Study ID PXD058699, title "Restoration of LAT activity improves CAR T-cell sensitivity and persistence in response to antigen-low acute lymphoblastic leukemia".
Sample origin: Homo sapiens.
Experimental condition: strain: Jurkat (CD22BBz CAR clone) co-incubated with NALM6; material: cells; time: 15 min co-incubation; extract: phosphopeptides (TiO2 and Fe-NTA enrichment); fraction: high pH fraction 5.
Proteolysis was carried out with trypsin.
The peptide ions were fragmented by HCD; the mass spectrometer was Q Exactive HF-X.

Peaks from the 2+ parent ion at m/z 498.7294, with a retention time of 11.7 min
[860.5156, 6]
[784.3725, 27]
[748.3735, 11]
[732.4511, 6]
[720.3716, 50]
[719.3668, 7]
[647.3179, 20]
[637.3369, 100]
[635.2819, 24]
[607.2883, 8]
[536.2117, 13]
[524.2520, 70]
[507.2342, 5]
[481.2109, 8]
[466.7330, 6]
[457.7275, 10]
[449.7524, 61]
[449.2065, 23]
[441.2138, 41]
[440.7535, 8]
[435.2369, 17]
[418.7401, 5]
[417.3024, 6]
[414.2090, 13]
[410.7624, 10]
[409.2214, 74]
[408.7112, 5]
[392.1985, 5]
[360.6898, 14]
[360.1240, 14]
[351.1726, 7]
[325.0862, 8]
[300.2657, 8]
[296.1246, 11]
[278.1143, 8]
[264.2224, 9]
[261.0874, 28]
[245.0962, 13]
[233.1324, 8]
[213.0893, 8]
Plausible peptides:
- DPM[Oxidation]IDNNR[Label:13C(6)] 99%
Mods: oxidation on M3 and a heavy SILAC label on R8 | Elemental formula: C32[13C]6H63N13O16S | Share of listed intensity explained: 55% | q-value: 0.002 | Taxon: Homo sapiens | Order not shown by the fragments: N6-R8
Marked peaks: b2 = 213.0893 | PM[Oxidation] internal = 245.0962 | b3-CH4SO = 296.1246 | b3 = 360.1240 | y3-NH3 = 392.1985 | y3 = 409.2214 | y7^2 = 441.2138 | parent-CH4SO^2 = 466.7330 | y4-NH3 = 507.2342 | y4 = 524.2520 | y5 = 637.3369 | y6-CH4SO = 720.3716 | y6 = 784.3725